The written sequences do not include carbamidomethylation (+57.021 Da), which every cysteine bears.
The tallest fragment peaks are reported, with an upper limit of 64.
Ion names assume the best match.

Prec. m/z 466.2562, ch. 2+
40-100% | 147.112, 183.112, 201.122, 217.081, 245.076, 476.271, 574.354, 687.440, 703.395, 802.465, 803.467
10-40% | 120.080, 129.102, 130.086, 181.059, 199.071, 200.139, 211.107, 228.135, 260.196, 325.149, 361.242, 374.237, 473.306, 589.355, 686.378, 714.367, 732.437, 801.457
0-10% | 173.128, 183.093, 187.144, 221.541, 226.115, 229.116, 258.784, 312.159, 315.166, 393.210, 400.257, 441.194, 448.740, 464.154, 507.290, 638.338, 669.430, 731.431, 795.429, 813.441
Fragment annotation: 129.102 = y(1)-H2O | 130.086 = y(1)-NH3 | 147.112 = y(1) | 201.122 = a(2) | 211.107 = b(2)-H2O | 229.116 = b(2) | 260.196 = y(2) | 315.166 = a(3) | 325.149 = b(3)-H2O | 361.242 = y(3) | 476.271 = y(4) | 589.355 = y(5) | 686.378 = y(6)-NH3 | 703.395 = y(6) | 802.465 = y(7)
Plausible peptides:
  EVNLDTLK (very strong)
Modifications: none
Theoretical neutral mass: 930.5022 Da
Error: -4.7 ppm
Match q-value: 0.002
Protein match: Glutaredoxin domain-containing protein (glrx-21, Q9N4P2)
Measured neutral mass: 930.498 Da

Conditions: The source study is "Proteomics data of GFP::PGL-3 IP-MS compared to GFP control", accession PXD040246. Sample species: Caenorhabditis elegans. The sample: material: embryos; treatment: heat stress (26 °C); extract: GFP-Trap immunoprecipitation. Digestion enzyme: trypsin. Instrument and fragmentation method: Orbitrap Exploris 480, HCD.